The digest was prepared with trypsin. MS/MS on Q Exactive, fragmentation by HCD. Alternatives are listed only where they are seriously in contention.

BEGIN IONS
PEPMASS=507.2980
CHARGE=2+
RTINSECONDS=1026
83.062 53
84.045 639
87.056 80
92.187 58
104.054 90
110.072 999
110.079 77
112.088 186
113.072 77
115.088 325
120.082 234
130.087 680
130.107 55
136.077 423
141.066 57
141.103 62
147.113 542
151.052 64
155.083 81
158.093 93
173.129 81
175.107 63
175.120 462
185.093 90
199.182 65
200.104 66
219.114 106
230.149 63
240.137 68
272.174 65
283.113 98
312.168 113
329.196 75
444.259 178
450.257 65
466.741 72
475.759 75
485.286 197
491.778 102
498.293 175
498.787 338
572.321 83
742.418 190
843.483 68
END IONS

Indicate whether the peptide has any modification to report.
Yes. Mods: methylation on R1.

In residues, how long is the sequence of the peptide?
Peptide length = 9 residues.

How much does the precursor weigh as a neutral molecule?
Subtract 1.00728 from the m/z and multiply the result by 2: 1012.581 Da.

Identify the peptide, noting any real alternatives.
R[Methyl]TTAQLGPR (confidence 85%)

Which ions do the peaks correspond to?
175.120	y1 +R
329.196	y3 +GP
843.483	y8
272.174	b2 +R[Methyl]T
444.259	b4 +TA
572.321	b5 +Q
742.418	b7 +LG
158.093	y1-NH3
312.168	y3-NH3
498.293	parent-H2O 2+
498.787	parent-NH3 2+
84.045	Q-NH3 immonium
112.088	R-NH3 immonium

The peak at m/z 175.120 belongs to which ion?
m/z 175.120 = y1; the last residue (R), charge 1+.

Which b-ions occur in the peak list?
b2, b4, b5 and b7.